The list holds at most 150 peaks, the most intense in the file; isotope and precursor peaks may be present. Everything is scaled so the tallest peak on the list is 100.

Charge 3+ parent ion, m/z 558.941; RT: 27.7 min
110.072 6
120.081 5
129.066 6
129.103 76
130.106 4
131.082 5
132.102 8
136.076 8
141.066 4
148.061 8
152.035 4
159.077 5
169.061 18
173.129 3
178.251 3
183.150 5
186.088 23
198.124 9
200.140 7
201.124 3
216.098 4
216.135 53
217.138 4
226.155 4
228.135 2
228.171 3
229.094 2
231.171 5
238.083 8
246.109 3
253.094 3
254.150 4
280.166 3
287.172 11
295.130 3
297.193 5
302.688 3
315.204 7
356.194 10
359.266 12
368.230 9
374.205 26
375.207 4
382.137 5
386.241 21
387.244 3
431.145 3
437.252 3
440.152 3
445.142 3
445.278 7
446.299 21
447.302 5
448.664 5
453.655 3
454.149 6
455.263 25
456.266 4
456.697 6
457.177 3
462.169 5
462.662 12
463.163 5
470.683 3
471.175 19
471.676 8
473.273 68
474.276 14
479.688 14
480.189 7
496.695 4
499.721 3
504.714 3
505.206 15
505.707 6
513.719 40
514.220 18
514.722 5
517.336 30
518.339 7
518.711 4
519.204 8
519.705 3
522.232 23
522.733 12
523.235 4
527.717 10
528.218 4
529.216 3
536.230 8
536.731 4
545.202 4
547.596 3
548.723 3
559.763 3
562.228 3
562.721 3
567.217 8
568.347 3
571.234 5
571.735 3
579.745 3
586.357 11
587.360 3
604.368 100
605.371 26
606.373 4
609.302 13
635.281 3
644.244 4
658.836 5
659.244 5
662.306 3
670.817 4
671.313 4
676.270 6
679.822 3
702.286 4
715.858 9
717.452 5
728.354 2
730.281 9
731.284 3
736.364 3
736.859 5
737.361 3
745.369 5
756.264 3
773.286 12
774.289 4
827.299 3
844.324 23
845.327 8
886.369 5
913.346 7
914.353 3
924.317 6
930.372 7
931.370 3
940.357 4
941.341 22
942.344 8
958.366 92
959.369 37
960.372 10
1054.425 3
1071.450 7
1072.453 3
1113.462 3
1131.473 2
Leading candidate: GQEDHYNNLSASKVL
Est. probability: 99%
Modified residues: none
Chemical formula: C71H111N21O26
Monoisotopic mass: 1673.8009 Da
Explained intensity: 63%
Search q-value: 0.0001
Source protein: Keratin, type I cytoskeletal 19 (KRT19, P08727)
Location: 386-400
Protein's organism: Homo sapiens
Residues whose order the peaks leave open: G1-Q2, E3-H5
Labelled peaks: y1+ +L = 132.10 | y2+ +V = 231.17 | y3+ +K = 359.27 | y4+ +S = 446.30 | y5+ +A = 517.34 | y6+ +S = 604.37 | y6++ = 302.69 | y7+ +L = 717.45 | y9++ +NN = 473.27 | y13++ = 745.37 | b2+ +GQ = 186.09 | b5+ +EDH = 567.22 | b6+ +Y = 730.28 | b7+ +N = 844.32 | b8+ +N = 958.37 | b8++ = 479.69 | b9+ +L = 1071.45 | b9++ = 536.23 | b10++ +S = 579.75 | y6-H2O+ = 586.36 | y13-H2O++ = 736.36 | y13-NH3++ = 736.86 | b2-NH3+ = 169.06 | b7-NH3+ = 827.30 | b8-H2O+ = 940.36 | b8-NH3+ = 941.34 | b8-H2O++ = 470.68 | b8-NH3++ = 471.18 | b9-NH3+ = 1054.43 | b9-NH3++ = 527.72 | b10-NH3++ = 571.23 | a6+ = 702.29 | a8+ = 930.37 | SA-CO internal = 131.08 | SA-H2O internal = 141.07 | SA internal = 159.08 | LS-CO internal = 173.13 | SK-H2O internal = 198.12 | NL-CO internal = 200.14 | LS internal = 201.12 | SK internal = 216.14 | NL internal = 228.14 | KV internal = 228.17 | NN internal = 229.09 | SAS internal = 246.11 | DH internal = 253.09 | ASK internal = 287.17 | SKV-H2O internal = 297.19 | SKV internal = 315.20 | SASK internal = 374.21 | EDH internal = 382.14 | ASKV internal = 386.24 | HYNN internal = 529.22 | EDHY internal = 545.20 | imm(H) = 110.07 | imm(Y) = 136.08 | SK internal iso1 = 217.14 | SASK internal iso1 = 375.21 | ASKV internal iso1 = 387.24 | y4+ iso1 = 447.30 | b8-NH3++ iso1 = 471.68 | b8++ iso1 = 480.19 | y5+ iso1 = 518.34 | b9-NH3++ iso1 = 528.22 | b9++ iso1 = 536.73 | b10-NH3++ iso1 = 571.74 | y6-H2O+ iso1 = 587.36 | y6+ iso1 = 605.37 | y6+ iso2 = 606.37 | b6+ iso1 = 731.28 | y13-NH3++ iso1 = 737.36 | b7+ iso1 = 845.33 | a8+ iso1 = 931.37 | b8-NH3+ iso1 = 942.34 | b8+ iso1 = 959.37 | b8+ iso2 = 960.37 | b9+ iso1 = 1072.45

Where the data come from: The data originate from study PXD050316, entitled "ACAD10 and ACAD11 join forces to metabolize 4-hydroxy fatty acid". The sample was sourced from Homo sapiens. Experimental condition: material: cell lysate affinity pull-down; extract: anti-HA pull-down. Protein cleavage by Glu-C. Fragmentation: HCD; instrument: Orbitrap Fusion Lumos.